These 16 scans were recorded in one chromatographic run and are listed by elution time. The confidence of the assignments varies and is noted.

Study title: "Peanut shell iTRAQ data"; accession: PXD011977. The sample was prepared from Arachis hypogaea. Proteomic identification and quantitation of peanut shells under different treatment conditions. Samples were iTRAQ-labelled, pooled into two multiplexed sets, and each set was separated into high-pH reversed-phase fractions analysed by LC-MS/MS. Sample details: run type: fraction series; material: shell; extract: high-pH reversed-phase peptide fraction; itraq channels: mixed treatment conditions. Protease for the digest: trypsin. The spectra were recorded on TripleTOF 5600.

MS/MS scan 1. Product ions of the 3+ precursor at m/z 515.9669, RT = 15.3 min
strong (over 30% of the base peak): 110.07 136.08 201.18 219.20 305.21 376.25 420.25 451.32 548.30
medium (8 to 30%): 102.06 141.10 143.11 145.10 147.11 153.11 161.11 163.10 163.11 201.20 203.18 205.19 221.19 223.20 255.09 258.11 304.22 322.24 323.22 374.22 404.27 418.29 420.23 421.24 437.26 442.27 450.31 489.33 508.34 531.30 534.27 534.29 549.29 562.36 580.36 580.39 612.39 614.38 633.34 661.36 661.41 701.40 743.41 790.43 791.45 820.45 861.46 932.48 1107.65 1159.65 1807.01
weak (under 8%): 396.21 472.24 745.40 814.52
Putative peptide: (itraq8)-N(deam)NVVLSYK(itraq8)
Conf.: 0.95
Competing matches: (itraq8)-NN(deam)VVLSYK(itraq8) (0.05)
Positional isomers that this scan does not fully resolve.
Ions assigned under the best match:
- 451.32: y_1
- 614.38: y_2
- 701.40: y_3
- 814.52: y_4
- 420.25: b_1
- 534.29: b_2
- 633.34: b_3
- 136.08: Y immonium
- 305.21: tag ion

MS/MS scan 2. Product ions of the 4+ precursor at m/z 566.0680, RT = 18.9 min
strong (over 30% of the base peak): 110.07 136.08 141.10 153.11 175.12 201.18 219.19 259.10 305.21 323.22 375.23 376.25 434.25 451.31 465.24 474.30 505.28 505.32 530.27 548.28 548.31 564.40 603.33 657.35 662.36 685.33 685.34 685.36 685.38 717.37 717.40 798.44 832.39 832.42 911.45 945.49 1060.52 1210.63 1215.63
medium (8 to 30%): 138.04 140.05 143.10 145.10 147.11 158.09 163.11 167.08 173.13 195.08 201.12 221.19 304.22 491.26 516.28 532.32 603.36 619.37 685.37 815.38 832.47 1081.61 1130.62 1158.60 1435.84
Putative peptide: (itraq8)-DNK(itraq8)N(deam)ELLTC(cam)IK(itraq8)
Conf.: 0.45
Competing matches: (itraq8)-DN(deam)K(itraq8)NELLTC(cam)IK(itraq8) (0.35); another sequence or form (0.20)
Positional isomers that this scan does not fully resolve.
Ions assigned under the best match:
- 451.31: y_1
- 564.40: y_2
- 1081.61: b_4
- 1210.63: b_5
- 662.36: b_6++
- 516.28: b_2-H2O
- 532.32: b_4-H2O++
- 305.21: tag ion

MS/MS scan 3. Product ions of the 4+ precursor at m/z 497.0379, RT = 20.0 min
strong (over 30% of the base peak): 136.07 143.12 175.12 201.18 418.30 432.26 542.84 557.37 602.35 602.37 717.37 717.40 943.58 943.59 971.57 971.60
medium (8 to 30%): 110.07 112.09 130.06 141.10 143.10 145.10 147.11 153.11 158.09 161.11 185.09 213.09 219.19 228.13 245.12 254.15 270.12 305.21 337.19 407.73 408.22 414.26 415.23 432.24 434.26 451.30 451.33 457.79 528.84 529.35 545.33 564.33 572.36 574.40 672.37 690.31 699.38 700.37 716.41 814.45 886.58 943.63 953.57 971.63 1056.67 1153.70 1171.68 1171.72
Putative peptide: (itraq8)-IRPVGSGLSPN(deam)GIGLSR
Conf.: 0.80
Competing matches: (itraq8)-IRPVGSGLSPNGIGLSR via the M+1 peak (0.05)
The extra dalton could be deamidation or an isotope peak.
Ions assigned under the best match:
- 175.12: y_1
- 432.26: y_4
- 545.33: y_5
- 602.37: y_6
- 717.40: y_7
- 814.45: y_8
- 407.73: y_8++
- 418.30: b_1
- 574.40: b_2
- 414.26: b_5++
- 457.79: b_6++
- 971.60: b_7
- 542.84: b_8++
- 1171.72: b_9
- 158.09: y_1-NH3
- 245.12: y_2-NH3
- 415.23: y_4-NH3
- 699.38: y_7-H2O
- 700.37: y_7-NH3
- 557.37: b_2-NH3
- 953.57: b_7-H2O
- 1153.70: b_9-H2O
- 943.59: a_7
- 185.09: internal SP
- 213.09: internal PN(deam)
- 228.13: internal GIG
- 254.15: internal PVG
- 112.09: R-NH3 immonium
- 305.21: tag ion

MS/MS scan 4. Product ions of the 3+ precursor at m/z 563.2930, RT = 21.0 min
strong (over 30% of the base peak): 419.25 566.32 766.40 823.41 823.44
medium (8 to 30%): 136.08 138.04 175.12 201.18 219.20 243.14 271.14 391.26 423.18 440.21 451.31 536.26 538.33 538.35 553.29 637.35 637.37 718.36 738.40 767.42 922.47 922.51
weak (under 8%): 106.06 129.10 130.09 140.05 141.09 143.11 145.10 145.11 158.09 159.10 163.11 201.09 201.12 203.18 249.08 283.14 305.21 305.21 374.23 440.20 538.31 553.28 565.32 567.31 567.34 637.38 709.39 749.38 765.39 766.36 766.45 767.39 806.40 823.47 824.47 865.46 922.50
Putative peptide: (itraq8)-FQWGIDAFPFR
Conf.: 0.98
Ions assigned:
- 175.12: y_1
- 419.25: y_3
- 566.32: y_4
- 637.35: y_5
- 865.46: y_7
- 922.47: y_8
- 766.40: b_3
- 823.44: b_4
- 158.09: y_1-NH3
- 749.38: b_3-NH3
- 806.40: b_4-NH3
- 305.21: tag ion
- 567.31: y_4 isotope

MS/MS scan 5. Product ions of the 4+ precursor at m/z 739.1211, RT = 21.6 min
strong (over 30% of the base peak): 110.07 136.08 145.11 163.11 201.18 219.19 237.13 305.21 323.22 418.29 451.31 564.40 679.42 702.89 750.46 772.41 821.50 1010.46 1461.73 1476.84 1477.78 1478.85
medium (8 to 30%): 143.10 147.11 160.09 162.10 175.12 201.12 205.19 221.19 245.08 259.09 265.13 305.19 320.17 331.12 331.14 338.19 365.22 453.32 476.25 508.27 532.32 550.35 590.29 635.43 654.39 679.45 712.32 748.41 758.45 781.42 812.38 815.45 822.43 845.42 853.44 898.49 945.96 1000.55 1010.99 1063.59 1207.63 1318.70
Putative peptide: VHTVLISTQHDETVTNDEIAADLK(itraq8)
Conf.: 0.90
Ions assigned:
- 451.31: y_1
- 564.40: y_2
- 679.42: y_3
- 821.50: y_5
- 532.32: y_7++
- 237.13: b_2
- 338.19: b_3
- 550.35: b_5
- 750.46: b_7
- 1461.73: b_13
- 945.96: b_17++
- 1010.46: b_18++
- 853.44: y_13-NH3++
- 320.17: b_3-H2O
- 772.41: b_14-NH3++
- 822.43: b_15-H2O++
- 110.07: H immonium
- 305.21: tag ion

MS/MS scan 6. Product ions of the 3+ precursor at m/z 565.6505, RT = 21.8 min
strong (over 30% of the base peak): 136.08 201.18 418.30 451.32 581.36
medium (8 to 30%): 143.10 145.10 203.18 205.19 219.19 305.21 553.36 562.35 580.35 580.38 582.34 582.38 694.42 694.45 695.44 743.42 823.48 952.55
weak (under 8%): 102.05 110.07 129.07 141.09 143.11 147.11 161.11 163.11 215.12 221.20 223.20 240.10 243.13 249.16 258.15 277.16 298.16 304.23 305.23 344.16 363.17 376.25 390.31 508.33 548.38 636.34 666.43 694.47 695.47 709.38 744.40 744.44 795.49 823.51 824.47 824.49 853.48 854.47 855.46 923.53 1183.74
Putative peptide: (itraq8)-LYIEQYEK(itraq8) via the M+1 peak
Conf.: 0.90
Ions assigned:
- 451.32: y_1
- 580.35: y_2
- 743.42: y_3
- 418.30: b_1
- 581.36: b_2
- 694.45: b_3
- 823.48: b_4
- 562.35: y_2-H2O
- 853.48: y_4-H2O
- 854.47: y_4-NH3
- 390.31: a_1
- 553.36: a_2
- 666.43: a_3
- 795.49: a_4
- 243.13: internal IE
- 102.05: E immonium
- 136.08: Y immonium
- 305.21: tag ion
- 824.47: b_4 isotope
- 824.49: b_4 isotope
- 855.46: y_4-NH3 isotope

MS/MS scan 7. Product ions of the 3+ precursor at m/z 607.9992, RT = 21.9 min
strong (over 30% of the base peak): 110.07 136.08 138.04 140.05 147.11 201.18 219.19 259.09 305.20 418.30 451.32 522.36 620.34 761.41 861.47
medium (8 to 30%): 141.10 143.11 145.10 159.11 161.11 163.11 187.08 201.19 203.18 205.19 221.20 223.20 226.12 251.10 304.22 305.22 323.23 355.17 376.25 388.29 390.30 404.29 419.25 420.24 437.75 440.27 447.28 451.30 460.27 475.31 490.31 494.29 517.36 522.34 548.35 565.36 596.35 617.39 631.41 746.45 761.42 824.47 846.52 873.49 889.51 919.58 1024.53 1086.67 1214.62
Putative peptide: (itraq8)-IVNDN(deam)YLYAK(itraq8)
Conf.: 0.98
Ions assigned:
- 451.32: y_1
- 522.36: y_2
- 418.30: b_1
- 517.36: b_2
- 631.41: b_3
- 746.45: b_4
- 861.47: b_5
- 1024.53: b_6
- 390.30: a_1
- 136.08: Y immonium
- 305.22: tag ion

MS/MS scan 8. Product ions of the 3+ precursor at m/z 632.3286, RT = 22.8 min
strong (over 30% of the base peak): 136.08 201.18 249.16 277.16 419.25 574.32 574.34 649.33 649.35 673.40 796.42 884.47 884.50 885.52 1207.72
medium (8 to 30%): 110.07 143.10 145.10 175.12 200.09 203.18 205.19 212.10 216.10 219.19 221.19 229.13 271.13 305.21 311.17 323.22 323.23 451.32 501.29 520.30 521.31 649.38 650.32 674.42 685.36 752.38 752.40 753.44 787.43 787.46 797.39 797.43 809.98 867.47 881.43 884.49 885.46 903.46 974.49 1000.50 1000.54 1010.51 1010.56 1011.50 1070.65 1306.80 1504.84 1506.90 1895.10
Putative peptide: (itraq8)-NTEFVDPNVSQLAR via the M+1 peak
Conf.: 0.85
Competing matches: another sequence or form (0.15)
Ions assigned:
- 175.12: y_1
- 574.34: y_5
- 673.40: y_6
- 787.43: y_7
- 884.49: y_8
- 419.25: b_1
- 520.30: b_2
- 649.35: b_3
- 796.42: b_4
- 1010.51: b_6
- 229.13: y_2-NH3
- 867.47: y_8-NH3
- 311.17: internal PNV
- 305.21: tag ion
- 1011.50: b_6 isotope

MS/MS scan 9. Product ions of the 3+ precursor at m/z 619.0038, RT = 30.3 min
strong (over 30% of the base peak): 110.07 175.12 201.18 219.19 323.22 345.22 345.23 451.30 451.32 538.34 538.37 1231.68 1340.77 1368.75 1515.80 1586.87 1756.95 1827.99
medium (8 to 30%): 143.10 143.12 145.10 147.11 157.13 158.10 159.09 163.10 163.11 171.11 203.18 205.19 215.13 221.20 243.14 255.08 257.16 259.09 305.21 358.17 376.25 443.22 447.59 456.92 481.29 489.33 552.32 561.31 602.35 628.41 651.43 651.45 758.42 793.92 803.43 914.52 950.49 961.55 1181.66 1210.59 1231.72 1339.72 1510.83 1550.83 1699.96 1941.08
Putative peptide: (itraq8)-ALRPYFELTN(deam)AVR
Conf.: 0.99
Ions assigned:
- 175.12: y_1
- 345.23: y_3
- 561.31: y_5
- 803.43: y_7
- 950.49: y_8
- 1210.59: y_10
- 376.25: b_1
- 489.33: b_2
- 323.22: b_3++
- 1181.66: b_7
- 1510.83: b_10
- 158.10: y_1-NH3
- 257.16: y_2-NH3
- 443.22: y_4-NH3
- 628.41: b_3-NH3
- 305.21: tag ion

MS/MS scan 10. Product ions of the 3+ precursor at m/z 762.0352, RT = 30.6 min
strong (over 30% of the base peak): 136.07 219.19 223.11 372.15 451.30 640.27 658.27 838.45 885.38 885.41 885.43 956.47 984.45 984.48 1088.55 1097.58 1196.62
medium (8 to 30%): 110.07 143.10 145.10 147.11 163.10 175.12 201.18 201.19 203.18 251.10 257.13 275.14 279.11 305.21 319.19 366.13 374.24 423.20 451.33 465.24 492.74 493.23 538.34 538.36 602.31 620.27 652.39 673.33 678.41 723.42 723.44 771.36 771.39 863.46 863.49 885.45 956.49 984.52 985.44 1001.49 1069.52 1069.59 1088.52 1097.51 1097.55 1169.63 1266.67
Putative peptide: (itraq8)-C(cam)HAN(deam)GFYTYNAFITAAR via the M+2 peak
Conf.: 0.50
Competing matches: (itraq8)-C(cam)HANGFYTYNAFITAAR via the M+3 peak (0.15); another sequence or form (0.35)
The extra dalton could be deamidation or an isotope peak.
Ions assigned under the best match:
- 175.12: y_1
- 678.41: y_6
- 863.46: y_8
- 465.24: b_1
- 602.31: b_2
- 673.33: b_3
- 423.20: b_5++
- 771.36: b_4-NH3
- 620.27: b_8-NH3++
- 110.07: H immonium
- 136.07: Y immonium
- 305.21: tag ion

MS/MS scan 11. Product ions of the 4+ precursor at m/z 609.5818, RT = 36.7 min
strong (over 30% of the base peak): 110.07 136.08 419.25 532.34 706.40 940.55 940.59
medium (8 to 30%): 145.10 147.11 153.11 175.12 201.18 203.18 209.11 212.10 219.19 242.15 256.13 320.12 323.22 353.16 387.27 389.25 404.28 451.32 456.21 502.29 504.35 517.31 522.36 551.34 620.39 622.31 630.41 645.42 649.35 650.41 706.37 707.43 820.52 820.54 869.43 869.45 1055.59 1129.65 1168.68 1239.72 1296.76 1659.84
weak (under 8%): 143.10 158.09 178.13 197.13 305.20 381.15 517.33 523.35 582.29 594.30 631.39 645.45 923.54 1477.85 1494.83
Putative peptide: (itraq8)-NLILQGDAHIDPNVLQLTR via the M+1 peak
Conf.: 0.85
Competing matches: another sequence or form (0.15)
Ions assigned:
- 175.12: y_1
- 389.25: y_3
- 517.31: y_4
- 630.41: y_5
- 940.55: y_8
- 1055.59: y_9
- 1168.68: y_10
- 419.25: b_1
- 532.34: b_2
- 645.42: b_3
- 1129.65: b_8
- 1494.83: b_11
- 158.09: y_1-NH3
- 923.54: y_8-NH3
- 1659.84: y_15-NH3
- 1477.85: b_11-NH3
- 504.35: a_2
- 209.11: internal AH
- 212.10: internal PN
- 242.15: internal LQ
- 381.15: internal GDAH
- 110.07: H immonium

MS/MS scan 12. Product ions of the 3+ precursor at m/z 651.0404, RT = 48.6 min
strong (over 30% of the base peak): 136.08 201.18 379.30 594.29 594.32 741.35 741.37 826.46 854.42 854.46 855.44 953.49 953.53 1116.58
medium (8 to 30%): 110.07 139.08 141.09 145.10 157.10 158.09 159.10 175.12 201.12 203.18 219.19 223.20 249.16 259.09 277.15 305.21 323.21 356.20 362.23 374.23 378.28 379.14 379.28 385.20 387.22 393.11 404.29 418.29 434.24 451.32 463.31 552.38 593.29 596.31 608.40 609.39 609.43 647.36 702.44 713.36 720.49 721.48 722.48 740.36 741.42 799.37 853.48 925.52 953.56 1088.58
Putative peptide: (itraq8)-SSDFLVYILK(itraq8)SA
Conf.: 0.99
Ions assigned:
- 609.39: y_3
- 305.21: y_3++
- 722.48: y_4
- 418.29: y_5++
- 594.29: b_3
- 741.37: b_4
- 854.46: b_5
- 953.53: b_6
- 1116.58: b_7
- 826.46: a_5
- 136.08: Y immonium

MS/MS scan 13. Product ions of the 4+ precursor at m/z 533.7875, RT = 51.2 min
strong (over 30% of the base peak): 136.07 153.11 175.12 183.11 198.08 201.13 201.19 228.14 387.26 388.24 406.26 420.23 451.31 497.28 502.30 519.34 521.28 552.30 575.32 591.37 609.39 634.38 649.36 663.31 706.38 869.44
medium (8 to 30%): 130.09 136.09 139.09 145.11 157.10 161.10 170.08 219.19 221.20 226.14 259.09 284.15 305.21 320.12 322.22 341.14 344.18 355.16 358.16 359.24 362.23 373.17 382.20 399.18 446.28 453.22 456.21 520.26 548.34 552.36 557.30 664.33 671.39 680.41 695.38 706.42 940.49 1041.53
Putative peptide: (itraq8)-TLTSLN(deam)GVTAYGFDLVR
Conf.: 0.55
Competing matches: (itraq8)-TLTSLNGVTAYGFDLVR via the M+1 peak (0.35)
The extra dalton could be deamidation or an isotope peak.
Ions assigned under the best match:
- 175.12: y_1
- 387.26: y_3
- 502.30: y_4
- 649.36: y_5
- 706.38: y_6
- 869.44: y_7
- 940.49: y_8
- 1041.53: y_9
- 521.28: y_9++
- 406.26: b_1
- 519.34: b_2
- 157.10: y_1-H2O
- 320.12: internal GFD
- 373.17: internal SLN(deam)G
- 136.07: Y immonium
- 305.21: tag ion

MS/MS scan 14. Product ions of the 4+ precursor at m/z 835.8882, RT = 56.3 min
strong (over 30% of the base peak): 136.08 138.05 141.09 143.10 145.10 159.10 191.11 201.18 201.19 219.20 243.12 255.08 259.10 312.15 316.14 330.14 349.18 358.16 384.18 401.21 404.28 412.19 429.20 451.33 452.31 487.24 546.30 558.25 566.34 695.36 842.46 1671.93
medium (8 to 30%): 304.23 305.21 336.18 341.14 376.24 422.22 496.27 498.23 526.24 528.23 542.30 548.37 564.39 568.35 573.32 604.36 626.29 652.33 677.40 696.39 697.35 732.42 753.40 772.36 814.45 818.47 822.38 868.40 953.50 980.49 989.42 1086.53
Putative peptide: IEDAIEQSIQWLDSNQLAEADEFEDK(itraq8)
Conf.: 0.90
Ions assigned:
- 451.33: y_1
- 566.34: y_2
- 695.36: y_3
- 842.46: y_4
- 1086.53: y_6
- 358.16: b_3
- 429.20: b_4
- 542.30: b_5
- 677.40: y_3-H2O
- 953.50: y_5-H2O
- 868.40: b_8-H2O
- 305.21: tag ion

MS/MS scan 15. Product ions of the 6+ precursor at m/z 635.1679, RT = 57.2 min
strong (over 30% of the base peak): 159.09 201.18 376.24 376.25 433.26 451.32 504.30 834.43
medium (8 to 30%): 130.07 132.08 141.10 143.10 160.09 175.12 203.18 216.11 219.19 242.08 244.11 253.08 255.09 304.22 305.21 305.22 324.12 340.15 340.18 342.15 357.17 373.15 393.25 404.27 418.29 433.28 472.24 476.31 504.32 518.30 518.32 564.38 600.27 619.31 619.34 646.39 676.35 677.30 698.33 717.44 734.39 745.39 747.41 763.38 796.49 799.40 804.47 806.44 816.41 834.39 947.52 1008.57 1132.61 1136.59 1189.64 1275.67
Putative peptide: (itraq8)-AGAN(deam)GSALGQIIGWENIELISDRPLETMLK(itraq8)
Conf.: 0.90
Ions assigned:
- 451.32: y_1
- 564.38: y_2
- 796.49: y_4
- 646.39: y_8++
- 747.41: y_10++
- 376.25: b_1
- 433.26: b_2
- 504.30: b_3
- 619.34: b_4
- 676.35: b_5
- 763.38: b_6
- 834.43: b_7
- 947.52: b_8
- 1132.61: b_10
- 745.39: b_6-H2O
- 816.41: b_7-H2O
- 476.31: a_3
- 806.44: a_7
- 216.11: internal GW-CO
- 244.11: internal GW
- 340.18: internal PLE
- 357.17: internal ENI
- 373.15: internal GWE
- 159.09: W immonium
- 305.21: tag ion
- 160.09: W immonium isotope

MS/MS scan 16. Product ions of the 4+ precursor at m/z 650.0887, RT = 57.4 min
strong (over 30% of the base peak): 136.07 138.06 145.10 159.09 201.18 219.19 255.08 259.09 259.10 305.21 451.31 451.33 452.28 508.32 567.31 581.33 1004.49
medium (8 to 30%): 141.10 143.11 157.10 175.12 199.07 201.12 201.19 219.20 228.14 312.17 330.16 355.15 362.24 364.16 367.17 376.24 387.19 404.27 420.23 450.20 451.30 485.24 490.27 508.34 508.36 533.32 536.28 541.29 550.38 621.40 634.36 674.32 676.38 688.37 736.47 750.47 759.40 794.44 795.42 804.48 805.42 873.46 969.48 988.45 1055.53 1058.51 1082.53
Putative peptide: (itraq8)-FEFGGTDLTNFLAQELGK(itraq8) via the M+2 peak
Conf.: 0.50
Competing matches: (itraq8)-FEFGGTDLTN(deam)FLAQELGK(itraq8) via the M+1 peak (0.30); (itraq8)-FEFGGTDLTNFLAQ(deam)ELGK(itraq8) via the M+1 peak (0.05)
The extra dalton could be deamidation or an isotope peak.
Ions assigned under the best match:
- 451.31: y_1
- 508.34: y_2
- 621.40: y_3
- 750.47: y_4
- 452.28: b_1
- 581.33: b_2
- 1058.51: b_7
- 305.21: tag ion